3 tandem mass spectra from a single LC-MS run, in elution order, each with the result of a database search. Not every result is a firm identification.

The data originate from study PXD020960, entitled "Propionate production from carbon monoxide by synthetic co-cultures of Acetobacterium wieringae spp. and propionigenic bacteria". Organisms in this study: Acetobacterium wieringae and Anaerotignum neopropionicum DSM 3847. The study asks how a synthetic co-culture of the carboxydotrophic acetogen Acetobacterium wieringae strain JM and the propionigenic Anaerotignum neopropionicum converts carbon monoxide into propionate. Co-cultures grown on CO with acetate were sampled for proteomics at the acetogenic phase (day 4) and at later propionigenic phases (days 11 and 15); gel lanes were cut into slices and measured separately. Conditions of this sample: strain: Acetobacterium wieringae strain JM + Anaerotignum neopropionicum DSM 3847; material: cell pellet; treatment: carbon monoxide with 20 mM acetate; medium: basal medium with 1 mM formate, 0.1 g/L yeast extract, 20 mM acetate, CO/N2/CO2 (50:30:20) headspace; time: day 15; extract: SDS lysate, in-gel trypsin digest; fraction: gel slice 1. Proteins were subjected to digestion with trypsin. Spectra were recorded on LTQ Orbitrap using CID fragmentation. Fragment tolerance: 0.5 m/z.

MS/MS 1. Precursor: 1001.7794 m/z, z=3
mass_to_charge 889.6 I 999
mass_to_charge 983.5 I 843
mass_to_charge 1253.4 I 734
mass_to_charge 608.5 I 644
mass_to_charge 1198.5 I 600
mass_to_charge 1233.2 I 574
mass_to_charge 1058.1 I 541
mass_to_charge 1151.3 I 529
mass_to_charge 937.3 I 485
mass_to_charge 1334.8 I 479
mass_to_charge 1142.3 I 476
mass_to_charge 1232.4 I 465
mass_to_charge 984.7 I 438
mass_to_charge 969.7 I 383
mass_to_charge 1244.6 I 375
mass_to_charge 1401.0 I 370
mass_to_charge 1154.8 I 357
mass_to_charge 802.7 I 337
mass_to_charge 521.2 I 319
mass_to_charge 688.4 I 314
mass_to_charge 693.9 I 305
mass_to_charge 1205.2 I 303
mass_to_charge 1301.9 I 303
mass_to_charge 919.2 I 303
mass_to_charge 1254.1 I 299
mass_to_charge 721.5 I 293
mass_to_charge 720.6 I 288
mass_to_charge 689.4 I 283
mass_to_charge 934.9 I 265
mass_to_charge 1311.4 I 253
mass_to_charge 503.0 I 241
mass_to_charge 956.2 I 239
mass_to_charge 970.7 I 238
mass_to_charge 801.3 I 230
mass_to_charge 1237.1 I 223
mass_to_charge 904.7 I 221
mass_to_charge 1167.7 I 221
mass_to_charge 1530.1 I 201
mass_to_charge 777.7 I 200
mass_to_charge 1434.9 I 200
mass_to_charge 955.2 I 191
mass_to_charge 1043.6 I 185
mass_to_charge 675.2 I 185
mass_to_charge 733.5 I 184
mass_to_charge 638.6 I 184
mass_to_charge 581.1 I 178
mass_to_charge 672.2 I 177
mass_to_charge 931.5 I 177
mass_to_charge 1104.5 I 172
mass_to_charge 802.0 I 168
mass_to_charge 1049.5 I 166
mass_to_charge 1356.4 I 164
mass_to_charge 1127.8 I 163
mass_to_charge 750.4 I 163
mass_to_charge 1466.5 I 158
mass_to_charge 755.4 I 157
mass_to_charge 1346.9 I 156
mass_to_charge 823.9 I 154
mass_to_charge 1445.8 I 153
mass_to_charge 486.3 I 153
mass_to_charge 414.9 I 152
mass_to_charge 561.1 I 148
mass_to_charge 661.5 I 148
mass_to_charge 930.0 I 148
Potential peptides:
1. IVVADPEDHQQSLDC[Carbamidomethyl]EYDPALSGEC[Carbamidomethyl]R (prob. 99%)
Measured neutral mass: 3002.316 Da; Specificity: one end was not made by the enzyme
Fragment annotation:
mass_to_charge 889.6 I 999 id y8
mass_to_charge 983.5 I 843 id ?
mass_to_charge 1253.4 I 734 id y21(2+)
mass_to_charge 608.5 I 644 id y5
mass_to_charge 1198.5 I 600 id b21(2+)
mass_to_charge 1233.2 I 574 id b22-H2O(2+)
mass_to_charge 1058.1 I 541 id b18(2+)
mass_to_charge 1151.3 I 529 id ?
mass_to_charge 937.3 I 485 id ?
mass_to_charge 1334.8 I 479 id ?
mass_to_charge 1142.3 I 476 id b20(2+)
mass_to_charge 1232.4 I 465 id ?
mass_to_charge 984.7 I 438 id ?
mass_to_charge 969.7 I 383 id ?
mass_to_charge 1244.6 I 375 id ?
mass_to_charge 1401.0 I 370 id ?
mass_to_charge 1154.8 I 357 id ?
mass_to_charge 802.7 I 337 id ?
mass_to_charge 521.2 I 319 id y4
mass_to_charge 688.4 I 314 id ?
mass_to_charge 693.9 I 305 id ?
mass_to_charge 1205.2 I 303 id y20(2+)
mass_to_charge 1301.9 I 303 id ?
mass_to_charge 919.2 I 303 id b16(2+)
mass_to_charge 1254.1 I 299 id ?
mass_to_charge 721.5 I 293 id y6
mass_to_charge 720.6 I 288 id ?
mass_to_charge 689.4 I 283 id ?
mass_to_charge 934.9 I 265 id ?
mass_to_charge 1311.4 I 253 id y22(2+)
mass_to_charge 503.0 I 241 id y9(2+)
mass_to_charge 956.2 I 239 id ?
mass_to_charge 970.7 I 238 id ?
mass_to_charge 801.3 I 230 id ?
mass_to_charge 1237.1 I 223 id ?
mass_to_charge 904.7 I 221 id ?
mass_to_charge 1167.7 I 221 id y10
mass_to_charge 1530.1 I 201 id ?
mass_to_charge 777.7 I 200 id ?
mass_to_charge 1434.9 I 200 id ?
mass_to_charge 955.2 I 191 id ?
mass_to_charge 1043.6 I 185 id ?
mass_to_charge 675.2 I 185 id ?
mass_to_charge 733.5 I 184 id ?
mass_to_charge 638.6 I 184 id ?
mass_to_charge 581.1 I 178 id ?
mass_to_charge 672.2 I 177 id ?
mass_to_charge 931.5 I 177 id ?
mass_to_charge 1104.5 I 172 id b10
mass_to_charge 802.0 I 168 id ?
mass_to_charge 1049.5 I 166 id ?
mass_to_charge 1356.4 I 164 id ?
mass_to_charge 1127.8 I 163 id ?
mass_to_charge 750.4 I 163 id ?
mass_to_charge 1466.5 I 158 id ?
mass_to_charge 755.4 I 157 id ?
mass_to_charge 1346.9 I 156 id y23(2+)
mass_to_charge 823.9 I 154 id ?
mass_to_charge 1445.8 I 153 id y25(2+)
mass_to_charge 486.3 I 153 id ?
mass_to_charge 414.9 I 152 id ?
mass_to_charge 561.1 I 148 id ?
mass_to_charge 661.5 I 148 id ?
mass_to_charge 930.0 I 148 id ?

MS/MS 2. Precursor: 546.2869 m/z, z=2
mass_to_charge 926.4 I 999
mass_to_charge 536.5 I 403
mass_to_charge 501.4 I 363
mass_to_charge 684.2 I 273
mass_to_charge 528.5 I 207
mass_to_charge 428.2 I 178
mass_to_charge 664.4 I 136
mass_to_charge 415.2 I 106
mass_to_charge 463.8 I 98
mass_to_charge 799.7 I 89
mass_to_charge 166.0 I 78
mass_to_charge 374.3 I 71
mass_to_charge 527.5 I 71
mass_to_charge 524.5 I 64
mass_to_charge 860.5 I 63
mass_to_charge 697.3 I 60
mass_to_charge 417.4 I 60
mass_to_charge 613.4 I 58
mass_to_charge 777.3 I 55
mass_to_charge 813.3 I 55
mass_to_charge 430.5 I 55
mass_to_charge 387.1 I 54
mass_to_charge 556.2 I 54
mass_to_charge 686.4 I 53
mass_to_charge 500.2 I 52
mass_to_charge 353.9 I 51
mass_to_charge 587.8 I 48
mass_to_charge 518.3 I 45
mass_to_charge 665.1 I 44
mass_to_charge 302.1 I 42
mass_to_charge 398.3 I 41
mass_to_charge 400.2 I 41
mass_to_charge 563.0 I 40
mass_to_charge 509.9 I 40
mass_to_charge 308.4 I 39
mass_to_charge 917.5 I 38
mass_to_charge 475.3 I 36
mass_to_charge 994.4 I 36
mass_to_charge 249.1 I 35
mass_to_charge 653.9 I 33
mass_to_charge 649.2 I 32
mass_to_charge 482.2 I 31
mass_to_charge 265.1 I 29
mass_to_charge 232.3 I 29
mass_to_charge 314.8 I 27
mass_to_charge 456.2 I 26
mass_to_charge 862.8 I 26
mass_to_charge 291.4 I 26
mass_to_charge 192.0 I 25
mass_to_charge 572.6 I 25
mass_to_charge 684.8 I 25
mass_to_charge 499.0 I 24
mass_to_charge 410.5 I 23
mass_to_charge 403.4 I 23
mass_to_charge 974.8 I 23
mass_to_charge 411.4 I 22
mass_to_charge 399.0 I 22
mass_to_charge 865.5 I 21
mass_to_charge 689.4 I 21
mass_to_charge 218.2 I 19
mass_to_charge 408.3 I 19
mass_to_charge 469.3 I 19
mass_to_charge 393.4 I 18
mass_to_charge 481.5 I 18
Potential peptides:
1. SQVLQQELF (prob. 90%)
Measured neutral mass: 1090.559 Da; Specificity: one end was not made by the enzyme
Fragment annotation:
mass_to_charge 926.4 I 999 id b8
mass_to_charge 536.5 I 403 id ?
mass_to_charge 501.4 I 363 id ?
mass_to_charge 684.2 I 273 id b6
mass_to_charge 528.5 I 207 id ?
mass_to_charge 428.2 I 178 id b4
mass_to_charge 664.4 I 136 id y5
mass_to_charge 415.2 I 106 id ?
mass_to_charge 463.8 I 98 id ?
mass_to_charge 799.7 I 89 id ?
mass_to_charge 166.0 I 78 id y1
mass_to_charge 374.3 I 71 id ?
mass_to_charge 527.5 I 71 id ?
mass_to_charge 524.5 I 64 id ?
mass_to_charge 860.5 I 63 id ?
mass_to_charge 697.3 I 60 id ?
mass_to_charge 417.4 I 60 id ?
mass_to_charge 613.4 I 58 id ?
mass_to_charge 777.3 I 55 id y6
mass_to_charge 813.3 I 55 id b7
mass_to_charge 430.5 I 55 id ?
mass_to_charge 387.1 I 54 id ?
mass_to_charge 556.2 I 54 id b5
mass_to_charge 686.4 I 53 id ?
mass_to_charge 500.2 I 52 id ?
mass_to_charge 353.9 I 51 id ?
mass_to_charge 587.8 I 48 id ?
mass_to_charge 518.3 I 45 id ?
mass_to_charge 665.1 I 44 id ?
mass_to_charge 302.1 I 42 id ?
mass_to_charge 398.3 I 41 id ?
mass_to_charge 400.2 I 41 id ?
mass_to_charge 563.0 I 40 id ?
mass_to_charge 509.9 I 40 id ?
mass_to_charge 308.4 I 39 id ?
mass_to_charge 917.5 I 38 id ?
mass_to_charge 475.3 I 36 id ?
mass_to_charge 994.4 I 36 id ?
mass_to_charge 249.1 I 35 id ?
mass_to_charge 653.9 I 33 id ?
mass_to_charge 649.2 I 32 id ?
mass_to_charge 482.2 I 31 id ?
mass_to_charge 265.1 I 29 id ?
mass_to_charge 232.3 I 29 id ?
mass_to_charge 314.8 I 27 id ?
mass_to_charge 456.2 I 26 id ?
mass_to_charge 862.8 I 26 id ?
mass_to_charge 291.4 I 26 id ?
mass_to_charge 192.0 I 25 id ?
mass_to_charge 572.6 I 25 id ?
mass_to_charge 684.8 I 25 id ?
mass_to_charge 499.0 I 24 id ?
mass_to_charge 410.5 I 23 id ?
mass_to_charge 403.4 I 23 id ?
mass_to_charge 974.8 I 23 id ?
mass_to_charge 411.4 I 22 id ?
mass_to_charge 399.0 I 22 id ?
mass_to_charge 865.5 I 21 id ?
mass_to_charge 689.4 I 21 id ?
mass_to_charge 218.2 I 19 id ?
mass_to_charge 408.3 I 19 id ?
mass_to_charge 469.3 I 19 id ?
mass_to_charge 393.4 I 18 id ?
mass_to_charge 481.5 I 18 id ?

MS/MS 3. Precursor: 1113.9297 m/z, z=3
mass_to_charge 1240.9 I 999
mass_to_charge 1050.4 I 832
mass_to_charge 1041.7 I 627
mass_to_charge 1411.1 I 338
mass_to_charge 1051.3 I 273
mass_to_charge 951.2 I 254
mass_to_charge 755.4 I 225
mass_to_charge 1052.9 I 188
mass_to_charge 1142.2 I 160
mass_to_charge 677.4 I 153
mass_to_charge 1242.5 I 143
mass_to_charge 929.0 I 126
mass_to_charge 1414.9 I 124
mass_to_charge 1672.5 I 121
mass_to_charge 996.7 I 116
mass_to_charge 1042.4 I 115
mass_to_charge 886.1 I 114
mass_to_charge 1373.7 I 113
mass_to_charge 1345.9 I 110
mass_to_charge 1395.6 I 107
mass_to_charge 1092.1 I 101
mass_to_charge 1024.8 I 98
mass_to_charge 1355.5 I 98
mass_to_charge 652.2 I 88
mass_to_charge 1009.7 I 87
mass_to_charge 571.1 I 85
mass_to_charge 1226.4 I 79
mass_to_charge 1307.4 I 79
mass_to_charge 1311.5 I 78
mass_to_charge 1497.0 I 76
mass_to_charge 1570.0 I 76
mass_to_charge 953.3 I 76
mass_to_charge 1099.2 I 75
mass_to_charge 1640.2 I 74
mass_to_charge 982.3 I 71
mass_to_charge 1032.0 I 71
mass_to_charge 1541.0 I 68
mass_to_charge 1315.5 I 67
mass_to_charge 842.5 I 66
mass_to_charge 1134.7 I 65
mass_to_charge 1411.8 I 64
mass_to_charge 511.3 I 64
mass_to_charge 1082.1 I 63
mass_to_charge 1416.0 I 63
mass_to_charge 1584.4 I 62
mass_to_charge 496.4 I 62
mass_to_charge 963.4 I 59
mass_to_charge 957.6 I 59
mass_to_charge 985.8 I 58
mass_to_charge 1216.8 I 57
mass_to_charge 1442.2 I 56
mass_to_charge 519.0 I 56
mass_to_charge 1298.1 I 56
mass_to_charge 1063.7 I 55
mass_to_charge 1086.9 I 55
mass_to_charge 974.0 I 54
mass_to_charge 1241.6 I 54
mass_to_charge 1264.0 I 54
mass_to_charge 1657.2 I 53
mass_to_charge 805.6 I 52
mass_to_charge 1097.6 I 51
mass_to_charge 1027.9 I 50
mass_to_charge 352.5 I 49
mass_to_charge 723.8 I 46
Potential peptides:
1. ISEISGN[Deamidated]GRVDSVVLEGGESIPADLVIISTGVR (prob. 65%)
Measured neutral mass: 3338.767 Da
Fragment annotation:
mass_to_charge 1240.9 I 999 id y12
mass_to_charge 1050.4 I 832 id b21(2+)
mass_to_charge 1041.7 I 627 id b21-H2O(2+)
mass_to_charge 1411.1 I 338 id b28(2+)
mass_to_charge 1051.3 I 273 id ?
mass_to_charge 951.2 I 254 id ?
mass_to_charge 755.4 I 225 id b15-H2O(2+)
mass_to_charge 1052.9 I 188 id ?
mass_to_charge 1142.2 I 160 id ?
mass_to_charge 677.4 I 153 id y13(2+)
mass_to_charge 1242.5 I 143 id ?
mass_to_charge 929.0 I 126 id ?
mass_to_charge 1414.9 I 124 id b14
mass_to_charge 1672.5 I 121 id ?
mass_to_charge 996.7 I 116 id b10-H2O
mass_to_charge 1042.4 I 115 id ?
mass_to_charge 886.1 I 114 id b18(2+)
mass_to_charge 1373.7 I 113 id ?
mass_to_charge 1345.9 I 110 id b27-H2O(2+)
mass_to_charge 1395.6 I 107 id ?
mass_to_charge 1092.1 I 101 id ?
mass_to_charge 1024.8 I 98 id ?
mass_to_charge 1355.5 I 98 id ?
mass_to_charge 652.2 I 88 id ?
mass_to_charge 1009.7 I 87 id ?
mass_to_charge 571.1 I 85 id ?
mass_to_charge 1226.4 I 79 id ?
mass_to_charge 1307.4 I 79 id ?
mass_to_charge 1311.5 I 78 id ?
mass_to_charge 1497.0 I 76 id ?
mass_to_charge 1570.0 I 76 id y15
mass_to_charge 953.3 I 76 id ?
mass_to_charge 1099.2 I 75 id b22(2+)
mass_to_charge 1640.2 I 74 id ?
mass_to_charge 982.3 I 71 id ?
mass_to_charge 1032.0 I 71 id ?
mass_to_charge 1541.0 I 68 id ?
mass_to_charge 1315.5 I 67 id b13
mass_to_charge 842.5 I 66 id y17(2+)
mass_to_charge 1134.7 I 65 id b23(2+)
mass_to_charge 1411.8 I 64 id ?
mass_to_charge 511.3 I 64 id ?
mass_to_charge 1082.1 I 63 id ?
mass_to_charge 1416.0 I 63 id b14 M+1
mass_to_charge 1584.4 I 62 id ?
mass_to_charge 496.4 I 62 id ?
mass_to_charge 963.4 I 59 id y19(2+)
mass_to_charge 957.6 I 59 id y9
mass_to_charge 985.8 I 58 id ?
mass_to_charge 1216.8 I 57 id b12
mass_to_charge 1442.2 I 56 id ?
mass_to_charge 519.0 I 56 id ?
mass_to_charge 1298.1 I 56 id b26(2+)
mass_to_charge 1063.7 I 55 id ?
mass_to_charge 1086.9 I 55 id ?
mass_to_charge 974.0 I 54 id ?
mass_to_charge 1241.6 I 54 id ?
mass_to_charge 1264.0 I 54 id ?
mass_to_charge 1657.2 I 53 id ?
mass_to_charge 805.6 I 52 id ?
mass_to_charge 1097.6 I 51 id ?
mass_to_charge 1027.9 I 50 id ?
mass_to_charge 352.5 I 49 id ?
mass_to_charge 723.8 I 46 id ?